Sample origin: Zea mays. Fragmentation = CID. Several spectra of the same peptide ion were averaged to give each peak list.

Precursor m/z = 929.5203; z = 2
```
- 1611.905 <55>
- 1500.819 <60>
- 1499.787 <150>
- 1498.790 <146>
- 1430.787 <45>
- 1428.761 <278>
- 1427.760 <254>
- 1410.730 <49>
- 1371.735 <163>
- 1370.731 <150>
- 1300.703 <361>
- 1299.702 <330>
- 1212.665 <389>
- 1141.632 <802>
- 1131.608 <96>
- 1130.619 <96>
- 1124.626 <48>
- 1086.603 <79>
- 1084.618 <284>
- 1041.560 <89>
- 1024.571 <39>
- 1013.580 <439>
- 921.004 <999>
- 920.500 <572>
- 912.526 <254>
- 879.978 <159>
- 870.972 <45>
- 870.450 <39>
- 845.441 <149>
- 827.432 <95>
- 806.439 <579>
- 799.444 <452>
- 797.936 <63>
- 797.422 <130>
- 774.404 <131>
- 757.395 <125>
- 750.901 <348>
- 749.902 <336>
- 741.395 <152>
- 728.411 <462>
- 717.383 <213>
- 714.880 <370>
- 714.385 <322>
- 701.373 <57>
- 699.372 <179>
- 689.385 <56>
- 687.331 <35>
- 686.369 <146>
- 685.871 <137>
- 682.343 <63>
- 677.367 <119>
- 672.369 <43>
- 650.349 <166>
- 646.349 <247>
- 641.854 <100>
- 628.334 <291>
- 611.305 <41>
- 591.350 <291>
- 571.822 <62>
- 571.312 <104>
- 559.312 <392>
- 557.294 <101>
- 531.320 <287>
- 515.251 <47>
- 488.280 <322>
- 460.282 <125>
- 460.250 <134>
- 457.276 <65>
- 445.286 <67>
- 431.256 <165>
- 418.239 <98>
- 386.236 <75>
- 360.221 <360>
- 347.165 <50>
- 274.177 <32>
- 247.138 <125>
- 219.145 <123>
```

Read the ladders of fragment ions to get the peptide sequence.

Precursor m/z 929.5203, charge 2+, neutral mass 1857.026 Da.

y ladder, read from the C-terminal end, beginning with water plus a proton (19.018):
y2 274.177: +255.159 = a mass that would fit R + V
y? 591.350: +317.173 = a gap that this step does not resolve
y? 728.411: +137.061 = H
y? 799.444: +71.033 = A
y? 912.526: +113.082 = L/I
y? 1013.580: +101.054 = T
y? 1084.618: +71.038 = A
y? 1141.632: +57.014 = G
y? 1212.665: +71.033 = A
y? 1299.702: +87.037 = S
y? 1370.731: +71.029 = A
y? 1427.760: +57.029 = G
y? 1498.790: +71.030 = A
How far from the last y ion to MH+? 359.24 = a gap that this step does not resolve

b ladder, starting at 1.007 for a proton, read from the N-terminus:
b2 247.138: +246.131 = a mass that would fit F + V
b3 360.221: +113.083 = L/I
b4 431.256: +71.035 = A
b5 488.280: +57.024 = G
b6 559.312: +71.032 = A
b7 646.349: +87.037 = S
b8 717.383: +71.034 = A
b9 774.404: +57.021 = G
b10 845.441: +71.037 = A
b? 1130.619: +285.178 = a gap that this step does not resolve

Partial sequence: <246.131>LAGASAGATLAH<317.173><255.159>. L = Leu or Ile.

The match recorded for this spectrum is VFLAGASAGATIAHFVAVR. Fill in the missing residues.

The gap of 246.131 is VF, calculated 246.137.
The gap of 317.173 is FVA, calculated 317.174.
The gap of 255.159 is VR, calculated 255.170.
The peptide's calculated mass is 1857.026 Da.

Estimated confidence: firm, 99%
Fragment annotation: 219.145 is a2; 247.138 is b2; 274.177 is y2; 360.221 is b3; 431.256 is b4; 460.282 is a5; 488.280 is b5; 531.320 is a6; 559.312 is b6; 571.312 is y11++; 571.822 is y11++ 13C; 591.350 is y5; 628.334 is b7-H2O; 641.854 is y13-NH3++; 646.349 is b7; 650.349 is y13++; 677.367 is y14-NH3++; 685.871 is y14++; 686.369 is y14++ 13C; 689.385 is a8; 699.372 is b8-H2O; 714.385 is y15++; 714.880 is y15++ 13C; 717.383 is b8; 728.411 is y6; 741.395 is y16-NH3++; 749.902 is y16++; 757.395 is b16++; 774.404 is b9; 797.422 is y17-H2O++; 797.936 is y17-NH3++; 799.444 is y7; 806.439 is y17++; 827.432 is b10-H2O; 845.441 is b10; 870.972 is y18-H2O++; 879.978 is y18++; 912.526 is y8; 920.500 is precursor-H2O++; 921.004 is precursor-NH3++; 1013.580 is y9; 1041.560 is b12-H2O; 1084.618 is y10; 1124.626 is y11-NH3; 1130.619 is b13; 1131.608 is b13 13C; 1141.632 is y11; 1212.665 is y12; 1299.702 is y13; 1300.703 is y13 13C; 1370.731 is y14; 1371.735 is y14 13C; 1410.730 is y15-NH3; 1427.760 is y15; 1428.761 is y15 13C; 1498.790 is y16; 1499.787 is y16 13C; 1611.905 is y17